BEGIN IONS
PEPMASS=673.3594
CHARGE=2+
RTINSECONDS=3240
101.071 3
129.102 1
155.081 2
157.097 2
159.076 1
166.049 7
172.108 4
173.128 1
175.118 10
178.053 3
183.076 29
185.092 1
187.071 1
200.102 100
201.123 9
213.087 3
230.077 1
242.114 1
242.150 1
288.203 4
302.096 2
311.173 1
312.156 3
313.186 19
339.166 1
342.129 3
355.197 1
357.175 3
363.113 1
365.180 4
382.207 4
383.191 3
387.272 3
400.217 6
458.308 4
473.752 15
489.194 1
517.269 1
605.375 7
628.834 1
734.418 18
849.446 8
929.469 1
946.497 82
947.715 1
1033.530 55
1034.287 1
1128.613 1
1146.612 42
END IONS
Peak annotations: 175.118 [y1 +R]; 288.203 [y2 +L]; 387.272 [y3 +V]; 458.308 [y4 +A]; 605.375 [y5 +F]; 734.418 [y6 +E]; 849.446 [y7 +D]; 946.497 [y8 +P]; 473.752 [y8++]; 1033.530 [y9 +S]; 517.269 [y9++]; 1146.612 [y10 +L]; 200.102 [b2 +AQ]; 313.186 [b3 +L]; 400.217 [b4 +S]; 929.469 [y8-NH3]; 1128.613 [y10-H2O]; 628.834 [y11-H2O++]; 183.076 [b2-NH3]; 382.207 [b4-H2O]; 383.191 [b4-NH3]; 172.108 [a2]; 157.097 [internal SP-CO]; 173.128 [internal LS-CO]; 185.092 [internal SP]; 201.123 [internal LS]; 213.087 [internal PD]; 242.150 [internal QL]; 342.129 [internal PDE]; 489.194 [internal PDEF]; 101.071 [Imm-Q]
Proposed peptides:
1) AQLSPDEFAVLR	99%
Formula: C60H96N16O19
Precursor error: +0.4 ppm
Bonds covered: 10 of 11
From protein: peptide-methionine (R)-S-oxide reductase (RAM_13475, A0A9R0NV87)
Organism: Amycolatopsis mediterranei
Neutral mass: 1344.704 Da

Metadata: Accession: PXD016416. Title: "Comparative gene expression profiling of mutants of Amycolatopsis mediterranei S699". Organism(s): Amycolatopsis mediterranei S699. Sample details: material: cells. The proteins had been digested by trypsin. Recorded on Q Exactive.